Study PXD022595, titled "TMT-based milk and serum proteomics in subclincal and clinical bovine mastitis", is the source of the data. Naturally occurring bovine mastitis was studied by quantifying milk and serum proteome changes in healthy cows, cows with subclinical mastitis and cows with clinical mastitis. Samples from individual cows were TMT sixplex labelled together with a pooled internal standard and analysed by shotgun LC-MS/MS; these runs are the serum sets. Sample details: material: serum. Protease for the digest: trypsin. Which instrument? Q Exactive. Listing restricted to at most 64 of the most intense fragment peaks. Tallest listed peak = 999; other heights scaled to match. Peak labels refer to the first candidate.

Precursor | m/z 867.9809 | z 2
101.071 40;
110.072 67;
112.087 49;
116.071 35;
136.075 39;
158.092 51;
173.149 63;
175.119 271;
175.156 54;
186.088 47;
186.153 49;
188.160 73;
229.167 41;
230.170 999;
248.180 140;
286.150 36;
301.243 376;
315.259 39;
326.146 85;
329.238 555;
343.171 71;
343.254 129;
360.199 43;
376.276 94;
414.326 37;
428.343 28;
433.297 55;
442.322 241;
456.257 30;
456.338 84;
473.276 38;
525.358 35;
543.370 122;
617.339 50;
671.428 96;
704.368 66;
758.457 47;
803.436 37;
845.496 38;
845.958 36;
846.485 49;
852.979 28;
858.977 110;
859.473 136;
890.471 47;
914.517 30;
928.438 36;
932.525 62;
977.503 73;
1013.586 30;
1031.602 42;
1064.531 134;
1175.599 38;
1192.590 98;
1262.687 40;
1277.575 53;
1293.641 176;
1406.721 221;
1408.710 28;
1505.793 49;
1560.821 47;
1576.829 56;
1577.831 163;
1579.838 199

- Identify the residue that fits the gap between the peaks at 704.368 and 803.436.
  The gap amounts to 99.068; the matching residue is valine (V) at residue mass 99.068.

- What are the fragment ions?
  y1+ (175.119); y3+ (360.199); y6+ (617.339); y7+ (704.368); y8+ (803.436); y9+ (890.471); y10+ (977.503); y11+ (1064.531); y12+ (1192.590); y13+ (1293.641); y14+ (1406.721); b1+ (329.238); b2+ (442.322); b3+ (543.370); b4+ (671.428); b5+ (758.457); b6+ (845.496); b7+ (932.525); b8+ (1031.602); b11+ (1262.687); y1-NH3+ (158.092); y2-NH3+ (286.150); y3-NH3+ (343.171); y4-NH3+ (456.257); b3-H2O+ (525.358); b7-H2O+ (914.517); b8-H2O+ (1013.586); a1+ (301.243); a2+ (414.326); prec-H2O++ (858.977); prec-NH3++ (859.473); int GQ (186.088); Q immonium (101.071); R-NH3 immonium (112.087); intact tag (230.170)

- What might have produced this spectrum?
  [TMT6plex]-VLTQSSSVSGSLGQR (confidence 0.99)